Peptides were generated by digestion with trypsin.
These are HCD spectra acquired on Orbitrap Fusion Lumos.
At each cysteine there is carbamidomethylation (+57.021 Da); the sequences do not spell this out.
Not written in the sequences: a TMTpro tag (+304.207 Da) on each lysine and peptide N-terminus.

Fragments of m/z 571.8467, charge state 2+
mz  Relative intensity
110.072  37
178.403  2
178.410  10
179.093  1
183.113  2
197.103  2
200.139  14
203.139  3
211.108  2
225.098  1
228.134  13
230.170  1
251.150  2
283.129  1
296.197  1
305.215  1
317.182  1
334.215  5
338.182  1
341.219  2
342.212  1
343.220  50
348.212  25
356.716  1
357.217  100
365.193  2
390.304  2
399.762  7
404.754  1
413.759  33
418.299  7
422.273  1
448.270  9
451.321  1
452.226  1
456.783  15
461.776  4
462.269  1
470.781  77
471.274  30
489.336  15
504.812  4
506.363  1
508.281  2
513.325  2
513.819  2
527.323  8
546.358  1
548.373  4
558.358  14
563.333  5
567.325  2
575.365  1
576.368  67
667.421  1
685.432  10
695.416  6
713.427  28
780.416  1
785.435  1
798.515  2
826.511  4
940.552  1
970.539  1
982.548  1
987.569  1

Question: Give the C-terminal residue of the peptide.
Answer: A = alanine.

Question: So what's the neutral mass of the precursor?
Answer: Mass (neutral) 1141.679 Da, computed as (m/z − 1.00728) × 2.

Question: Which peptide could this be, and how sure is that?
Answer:
* LASHLNLA, high

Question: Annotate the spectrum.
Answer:
357.217,b4^2+
470.781,b6^2+
576.368,b3
110.072,immonium H
413.759,b5^2+
713.427,b4
348.212,b4-H2O^2+
489.336,b2
558.358,b3-H2O
200.139,int. LN-CO
228.134,int. LN
685.432,a4
527.323,b7^2+
418.299,b1
695.416,b4-H2O
563.333,precursor-NH3^2+
461.776,b6-H2O^2+
826.511,b5
548.373,a3
203.139,y2
365.193,int. HLN
251.150,int. HL
197.103,int. SH-CO
341.219,int. LNL
798.515,a5
390.304,a1
567.325,y5
305.215,whole tag
462.269,b6-NH3^2+
452.226,int. SHLN
225.098,int. SH
317.182,y3
338.182,int. SHL
940.552,b6
404.754,b5-H2O^2+

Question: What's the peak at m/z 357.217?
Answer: m/z 357.217 corresponds to b4^2+, i.e. the first 4 residues (LASH), charge 2+.

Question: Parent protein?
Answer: Peptidyl-prolyl cis-trans isomerase FKBP4 (FKBP4, Q02790), residues 319 to 326.